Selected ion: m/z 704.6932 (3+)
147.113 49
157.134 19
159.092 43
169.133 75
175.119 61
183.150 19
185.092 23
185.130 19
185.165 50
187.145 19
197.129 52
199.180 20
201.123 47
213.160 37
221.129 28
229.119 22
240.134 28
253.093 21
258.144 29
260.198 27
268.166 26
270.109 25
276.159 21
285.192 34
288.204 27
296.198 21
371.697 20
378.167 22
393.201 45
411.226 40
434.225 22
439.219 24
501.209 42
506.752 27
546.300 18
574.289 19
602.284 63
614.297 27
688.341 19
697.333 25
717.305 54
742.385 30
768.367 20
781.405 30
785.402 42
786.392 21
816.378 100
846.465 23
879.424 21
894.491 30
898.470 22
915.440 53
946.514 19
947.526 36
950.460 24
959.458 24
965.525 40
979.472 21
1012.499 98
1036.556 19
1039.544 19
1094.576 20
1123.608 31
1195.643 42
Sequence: LK(carb)TFHDITTPVVDYYEK [85%]; or none of these [15%]
PTMs: carbamylation on K2 | Formula: C98H146N22O30 | Monoisotopic mass: 2111.0575 Da | Intensity explained: 41% | Protein match: adenylate kinase (DPMN_152544, A0A9D4FHM8) | Order not fixed by the main ion series: L1-K2, T3-D6
Ions assigned: 147.113 = y1, 276.159 = y2, 439.219 = y3, 602.284 = y4, 717.305 = y5, 816.378 = y6, 915.440 = y7, 1012.499 = y8, 506.752 = y8++, 285.192 = b2, 785.402 = b6, 393.201 = b6++, 898.470 = b7, 258.144 = y2-H2O, 268.166 = b2-NH3, 768.367 = b6-NH3, 296.198 = PVV internal, 378.167 = VDY internal, 411.226 = PVVD internal, 501.209 = TFHD internal, 574.289 = PVVDY internal

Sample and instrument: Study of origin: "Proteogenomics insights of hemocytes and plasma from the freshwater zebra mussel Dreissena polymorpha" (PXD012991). Taxon: Dreissena polymorpha. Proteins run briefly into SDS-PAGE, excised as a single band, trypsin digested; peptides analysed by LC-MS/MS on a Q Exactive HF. Digest: trypsin.